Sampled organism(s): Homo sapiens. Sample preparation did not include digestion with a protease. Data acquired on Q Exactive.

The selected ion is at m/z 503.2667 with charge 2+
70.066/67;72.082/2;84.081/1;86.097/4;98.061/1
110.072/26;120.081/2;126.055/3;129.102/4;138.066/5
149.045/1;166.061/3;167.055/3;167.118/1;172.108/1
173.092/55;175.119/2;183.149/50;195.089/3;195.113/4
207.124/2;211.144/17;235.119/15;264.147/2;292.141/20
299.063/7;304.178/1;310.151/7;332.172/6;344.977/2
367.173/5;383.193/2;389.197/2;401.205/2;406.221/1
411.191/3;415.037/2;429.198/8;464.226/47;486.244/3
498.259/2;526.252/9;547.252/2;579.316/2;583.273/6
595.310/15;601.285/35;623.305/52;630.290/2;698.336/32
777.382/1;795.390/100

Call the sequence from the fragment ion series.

Taking the precursor at m/z 503.2667 with its charge of 2+, we get a neutral mass of 1004.519 Da.

From a start of water plus a proton (19.018), the y ions read from the C-terminal end:
y2 173.092: +154.074 = maybe G + P; order not shown
y3 310.151: +137.059 = H
y4 367.173: +57.022 = G
y5 464.226: +97.053 = P
y6 601.285: +137.059 = H
y7 698.336: +97.051 = P
y8 795.390: +97.054 = P
Subtract the last y ion from the whole peptide (MH+): 210.14 = maybe L/I + P; order not shown

Result: [210.14 Da]PPHPGH[154.074 Da], incomplete where a mass is shown.

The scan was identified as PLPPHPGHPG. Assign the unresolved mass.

Gap 210.14 -> PL (210.137)
Gap 154.074 -> PG (154.074)
The whole peptide comes to 1004.519 Da, against 1004.519 measured.

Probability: 0.99
Fragment assignments:
| m/z | ion |
|---|---|
| 70.066 | P immonium |
| 86.097 | L/I immonium |
| 110.072 | H immonium |
| 167.118 | int. PP-CO |
| 173.092 | y2 |
| 183.149 | a2 |
| 195.089 | int. GH |
| 195.113 | int. PP |
| 207.124 | int. PH-CO |
| 211.144 | b2 |
| 235.119 | int. PH |
| 292.141 | y3-H2O |
| 310.151 | y3 |
| 332.172 | int. PPH |
| 367.173 | y4 |
| 429.198 | int. HPGH |
| 464.226 | y5 |
| 486.244 | int. PPHPG |
| 526.252 | int. PHPGH |
| 601.285 | y6 |
| 623.305 | int. PPHPGH |
| 698.336 | y7 |
| 795.390 | y8 |